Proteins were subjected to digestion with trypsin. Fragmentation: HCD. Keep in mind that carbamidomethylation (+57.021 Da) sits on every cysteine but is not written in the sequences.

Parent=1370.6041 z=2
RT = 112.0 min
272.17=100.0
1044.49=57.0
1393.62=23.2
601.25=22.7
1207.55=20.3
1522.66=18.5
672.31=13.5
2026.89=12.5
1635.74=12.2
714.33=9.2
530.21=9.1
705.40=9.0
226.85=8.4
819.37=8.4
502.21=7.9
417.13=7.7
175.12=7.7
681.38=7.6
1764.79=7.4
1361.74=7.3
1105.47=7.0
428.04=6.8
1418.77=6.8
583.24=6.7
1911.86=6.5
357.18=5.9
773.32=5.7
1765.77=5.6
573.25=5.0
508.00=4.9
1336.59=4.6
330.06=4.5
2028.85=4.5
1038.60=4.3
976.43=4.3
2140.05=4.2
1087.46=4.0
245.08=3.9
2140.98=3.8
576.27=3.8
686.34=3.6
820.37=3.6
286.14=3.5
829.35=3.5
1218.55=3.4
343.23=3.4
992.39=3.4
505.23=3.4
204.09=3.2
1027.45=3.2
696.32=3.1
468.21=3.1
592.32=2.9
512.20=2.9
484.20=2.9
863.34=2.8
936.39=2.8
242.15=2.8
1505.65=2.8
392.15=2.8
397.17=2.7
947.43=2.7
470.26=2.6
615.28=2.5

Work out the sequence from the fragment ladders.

The precursor at m/z 1370.6041, charge 2+, has a neutral mass of 2739.194 Da.

y ladder, read from the C-terminal end, beginning with water plus a proton (19.018):
y1 175.12: +156.10 = R
y2 272.17: +97.05 = P
y ion 615.28: +343.11 = residues left unassigned
y ion 672.31: +57.03 = G
y ion 819.37: +147.06 = F
y ion 947.43: +128.06 = Q
y ion 1044.49: +97.06 = P
y ion 1207.55: +163.06 = Y
y ion 1336.59: +129.04 = E
y ion 1393.62: +57.03 = G
y ion 1522.66: +129.04 = E
y ion 1635.74: +113.08 = L/I
y ion 1764.79: +129.05 = E
y ion 1911.86: +147.07 = F
y ion 2026.89: +115.03 = D
From the final y ion to the whole peptide (MH+): 713.31 = residues left unassigned

b ladder from the N-terminus, baseline proton = 1.007:
b2 245.08: +244.07 = a gap (could be D + E, or M(+15.99) + P, in either order)
b4 417.13: +172.05 = a gap (could be D + G, in either order)
b5 530.21: +113.08 = L/I
b6 601.25: +71.04 = A
b7 714.33: +113.08 = L/I
b8 829.35: +115.02 = D
b9 976.43: +147.08 = F
b10 1105.47: +129.04 = E
b11 1218.55: +113.08 = L/I

Sequence with mass gaps: [244.07][172.05]LALDFELEGEYPQFG[343.11]PR. Each L may be isoleucine.

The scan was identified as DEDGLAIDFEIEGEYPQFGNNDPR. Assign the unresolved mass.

244.07 Da is DE, whose residues add up to 244.070.
172.05 Da is DG, whose residues add up to 172.048.
343.11 Da is NND, whose residues add up to 343.113.
Calculated mass 2739.194 Da; observed 2739.194 Da.

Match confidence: 99%
Ions assigned: y1 at 175.12, int. GLA at 242.15, b2 at 245.08, y2 at 272.17, int. DGL at 286.14, int. DGLA at 357.18, int. DFE at 392.15, b4 at 417.13, a5 at 502.21, int. IDFE at 505.23, b5-H2O at 512.20, b5 at 530.21, a6 at 573.25, b6-H2O at 583.24, b6 at 601.25, y5 at 615.28, y6 at 672.31, b7-H2O at 696.32, b7 at 714.33, y7 at 819.37, b8 at 829.35, y8 at 947.43, b9 at 976.43, y9-NH3 at 1027.45, y9 at 1044.49, b10-H2O at 1087.46, b10 at 1105.47, y10 at 1207.55, b11 at 1218.55, y11 at 1336.59, y12 at 1393.62, y13 at 1522.66, y14 at 1635.74, y15 at 1764.79, y16 at 1911.86, y17 at 2026.89